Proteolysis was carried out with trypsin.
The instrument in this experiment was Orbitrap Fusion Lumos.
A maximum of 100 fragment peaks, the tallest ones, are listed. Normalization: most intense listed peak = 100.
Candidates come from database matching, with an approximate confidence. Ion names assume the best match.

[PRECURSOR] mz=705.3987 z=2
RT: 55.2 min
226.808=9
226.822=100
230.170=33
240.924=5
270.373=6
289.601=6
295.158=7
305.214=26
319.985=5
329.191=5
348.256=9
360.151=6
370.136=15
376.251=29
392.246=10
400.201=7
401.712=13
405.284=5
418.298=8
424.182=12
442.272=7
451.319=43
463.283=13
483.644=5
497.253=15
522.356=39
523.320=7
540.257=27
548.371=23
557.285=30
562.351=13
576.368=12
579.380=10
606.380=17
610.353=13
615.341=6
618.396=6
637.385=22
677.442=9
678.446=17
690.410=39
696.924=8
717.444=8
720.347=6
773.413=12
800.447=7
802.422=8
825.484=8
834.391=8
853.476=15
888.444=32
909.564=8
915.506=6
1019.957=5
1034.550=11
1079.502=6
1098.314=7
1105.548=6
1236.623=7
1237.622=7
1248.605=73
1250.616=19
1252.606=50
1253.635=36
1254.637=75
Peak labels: y1 +K(tmtpro) at 451.319; y2 +A at 522.356; y3 +N(deam) at 637.385; y4 +Y at 800.447; y6 +FS at 1034.550; b1 +(tmtpro)-A at 376.251; b2 +F at 523.320; b3 +S at 610.353; b4 +Y at 773.413; b5 +N(deam) at 888.444; a1 at 348.256; cleaved tag at 305.214
Possible sequences:
1. (tmtpro)-AFSYN(deam)AK(tmtpro) (confidence 0.99)
Formula: C53[13C]14H102N10[15N]4O18 | Monoisotopic mass: 1408.7848 Da | Share of listed intensity explained: 22% | Cleavages seen: 6 of 6 | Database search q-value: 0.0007 | Neutral mass: 1408.783 Da | Residues the ladder does not order: none